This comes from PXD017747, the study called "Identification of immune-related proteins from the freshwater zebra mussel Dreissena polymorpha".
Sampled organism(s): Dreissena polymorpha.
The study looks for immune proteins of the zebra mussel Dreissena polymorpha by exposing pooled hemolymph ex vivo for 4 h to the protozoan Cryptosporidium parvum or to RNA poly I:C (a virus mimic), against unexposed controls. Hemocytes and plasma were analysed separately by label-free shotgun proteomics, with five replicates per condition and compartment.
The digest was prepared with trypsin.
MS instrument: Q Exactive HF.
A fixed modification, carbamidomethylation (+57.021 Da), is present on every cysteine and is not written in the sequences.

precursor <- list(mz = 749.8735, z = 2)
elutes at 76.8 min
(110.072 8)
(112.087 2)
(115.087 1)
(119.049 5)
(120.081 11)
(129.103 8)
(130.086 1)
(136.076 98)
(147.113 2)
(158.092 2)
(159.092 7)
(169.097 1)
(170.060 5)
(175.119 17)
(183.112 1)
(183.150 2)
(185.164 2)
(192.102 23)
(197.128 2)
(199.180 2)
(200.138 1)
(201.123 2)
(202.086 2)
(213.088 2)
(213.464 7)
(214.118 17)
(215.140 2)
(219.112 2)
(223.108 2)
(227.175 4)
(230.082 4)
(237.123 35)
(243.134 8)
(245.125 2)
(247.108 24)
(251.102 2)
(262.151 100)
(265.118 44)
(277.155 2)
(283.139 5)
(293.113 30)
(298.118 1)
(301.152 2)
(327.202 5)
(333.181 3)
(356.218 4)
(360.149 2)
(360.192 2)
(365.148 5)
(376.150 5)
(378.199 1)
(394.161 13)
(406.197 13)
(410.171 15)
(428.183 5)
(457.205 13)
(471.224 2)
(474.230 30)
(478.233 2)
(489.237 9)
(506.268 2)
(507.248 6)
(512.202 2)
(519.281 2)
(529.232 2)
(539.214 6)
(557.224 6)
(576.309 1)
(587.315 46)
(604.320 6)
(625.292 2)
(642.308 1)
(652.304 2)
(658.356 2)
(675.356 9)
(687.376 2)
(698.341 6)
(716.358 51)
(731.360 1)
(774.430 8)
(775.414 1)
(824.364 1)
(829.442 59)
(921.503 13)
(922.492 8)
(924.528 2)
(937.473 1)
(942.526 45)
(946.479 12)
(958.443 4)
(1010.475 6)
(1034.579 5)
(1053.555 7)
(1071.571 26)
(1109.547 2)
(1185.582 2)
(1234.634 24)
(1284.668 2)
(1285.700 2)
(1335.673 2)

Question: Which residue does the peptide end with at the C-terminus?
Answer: That is arginine (R).

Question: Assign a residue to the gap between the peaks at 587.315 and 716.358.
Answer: The step is 129.043; glutamate (E) has residue mass 129.043 and matches it.

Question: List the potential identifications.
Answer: YTYELLELPDSR (prob. 99%)

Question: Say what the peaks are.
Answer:
175.119  y1+
262.151  y2+
474.230  y4+
587.315  y5+
716.358  y6+
829.442  y7+
942.526  y8+
1071.571  y9+
1234.634  y10+
1335.673  y11+
265.118  b2+
428.183  b3+
557.224  b4+
158.092  y1-NH3+
245.125  y2-NH3+
360.149  y3-NH3+
457.205  y4-NH3+
698.341  y6-H2O+
1053.555  y9-H2O+
247.108  b2-H2O+
410.171  b3-H2O+
539.214  b4-H2O+
652.304  b5-H2O+
237.123  a2+
529.232  a4+
199.180  internal-LL-CO
213.088  internal-PD
215.140  internal-EL-CO
227.175  internal-LL
243.134  internal-EL
293.113  internal-YE
356.218  internal-ELL
376.150  internal-TYE-H2O
394.161  internal-TYE
406.197  internal-YEL
507.248  internal-TYEL
519.281  internal-YELL
112.087  imm(R-NH3)
136.076  imm(Y)

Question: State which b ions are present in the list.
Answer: b2, b3 and b4.

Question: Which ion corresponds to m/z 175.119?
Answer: The peak at m/z 175.119 is y1+: the last residue (R), charge 1+.